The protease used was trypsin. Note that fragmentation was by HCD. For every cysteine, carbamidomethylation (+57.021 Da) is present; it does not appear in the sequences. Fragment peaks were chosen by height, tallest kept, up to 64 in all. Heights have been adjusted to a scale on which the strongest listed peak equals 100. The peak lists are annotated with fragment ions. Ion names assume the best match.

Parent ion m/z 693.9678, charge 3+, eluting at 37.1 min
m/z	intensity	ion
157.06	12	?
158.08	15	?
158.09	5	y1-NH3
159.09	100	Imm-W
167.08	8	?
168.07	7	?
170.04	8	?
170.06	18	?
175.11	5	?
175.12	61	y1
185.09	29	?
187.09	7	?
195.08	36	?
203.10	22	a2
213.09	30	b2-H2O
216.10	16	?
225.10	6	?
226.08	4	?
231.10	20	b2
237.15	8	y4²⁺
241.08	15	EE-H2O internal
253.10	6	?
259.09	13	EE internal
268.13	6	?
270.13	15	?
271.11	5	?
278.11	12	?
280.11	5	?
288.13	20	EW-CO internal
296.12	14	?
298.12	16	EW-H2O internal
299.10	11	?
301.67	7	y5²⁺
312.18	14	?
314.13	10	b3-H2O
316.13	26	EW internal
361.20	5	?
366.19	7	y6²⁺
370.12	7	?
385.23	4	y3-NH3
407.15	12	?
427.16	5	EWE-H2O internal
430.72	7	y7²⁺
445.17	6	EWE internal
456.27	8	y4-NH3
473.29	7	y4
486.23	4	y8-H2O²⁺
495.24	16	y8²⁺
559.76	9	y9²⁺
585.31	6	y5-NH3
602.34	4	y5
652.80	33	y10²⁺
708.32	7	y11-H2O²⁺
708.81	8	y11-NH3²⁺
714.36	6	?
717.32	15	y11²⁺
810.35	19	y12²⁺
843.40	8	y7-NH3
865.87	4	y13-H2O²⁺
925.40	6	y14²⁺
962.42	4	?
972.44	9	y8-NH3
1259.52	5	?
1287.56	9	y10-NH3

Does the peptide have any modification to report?
Modifications to report: none.

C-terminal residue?
R = arginine.

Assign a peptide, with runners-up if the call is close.
ETTEWEWEEEEEAARR (prob. 0.99)

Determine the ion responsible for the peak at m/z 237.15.
At m/z 237.15 the ion is y4²⁺, which denotes the last 4 residues (AARR), charge 2+.

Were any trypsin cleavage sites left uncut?
1; cleavage was missed after R15.

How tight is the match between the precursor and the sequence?
From the calculated m/z, 693.9679, an error of -0.1 ppm follows.

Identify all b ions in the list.
b2.